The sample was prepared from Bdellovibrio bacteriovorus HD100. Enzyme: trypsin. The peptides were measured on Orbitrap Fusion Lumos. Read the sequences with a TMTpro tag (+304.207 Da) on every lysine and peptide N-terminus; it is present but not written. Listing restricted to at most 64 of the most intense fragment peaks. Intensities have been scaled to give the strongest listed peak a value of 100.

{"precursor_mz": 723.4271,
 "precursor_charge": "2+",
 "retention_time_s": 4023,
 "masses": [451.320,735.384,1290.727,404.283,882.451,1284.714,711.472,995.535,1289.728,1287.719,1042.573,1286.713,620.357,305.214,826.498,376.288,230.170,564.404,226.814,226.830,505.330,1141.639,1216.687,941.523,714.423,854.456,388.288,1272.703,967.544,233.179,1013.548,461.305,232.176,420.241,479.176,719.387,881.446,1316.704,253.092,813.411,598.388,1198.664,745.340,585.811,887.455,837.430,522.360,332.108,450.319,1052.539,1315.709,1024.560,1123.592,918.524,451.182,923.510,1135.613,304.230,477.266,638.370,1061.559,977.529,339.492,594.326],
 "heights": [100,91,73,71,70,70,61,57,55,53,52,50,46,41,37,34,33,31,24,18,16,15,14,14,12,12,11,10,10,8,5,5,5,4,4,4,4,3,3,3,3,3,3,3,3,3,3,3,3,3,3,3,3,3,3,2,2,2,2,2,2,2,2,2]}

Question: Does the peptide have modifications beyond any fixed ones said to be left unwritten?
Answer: No, none.

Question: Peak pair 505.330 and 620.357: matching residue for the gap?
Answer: The residue matching the gap of 115.027 is aspartate (D), residue mass 115.027.

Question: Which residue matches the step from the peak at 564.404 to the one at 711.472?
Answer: The distance between the peaks is 147.068, which fits the residue mass of phenylalanine (F), 147.068.

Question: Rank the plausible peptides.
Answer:
1. VTDDFIK - 99%

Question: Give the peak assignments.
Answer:
y1 451.320
y2 564.404
y3 711.472
y4 826.498
y5 941.523
y6 1042.573
b1 404.283
b2 505.330
b3 620.357
b4 735.384
b5 882.451
b6 995.535
y5-H2O 923.510
y6-H2O 1024.560
b6-H2O 977.529
a1 376.288
a5 854.456
a6 967.544
p-H2O++ 714.423
internal TDD 332.108
internal TDDF 479.176
whole tag 305.214

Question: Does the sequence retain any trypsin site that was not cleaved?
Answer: No missed cleavages.

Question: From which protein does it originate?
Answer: Ribosome-recycling factor (frr, P61302), residues 164 to 170.

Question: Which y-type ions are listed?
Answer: y1, y2, y3, y4, y5 and y6.

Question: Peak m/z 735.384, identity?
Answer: The identity of the m/z 735.384 peak is b4: the first 4 residues (VTDD), charge 1+.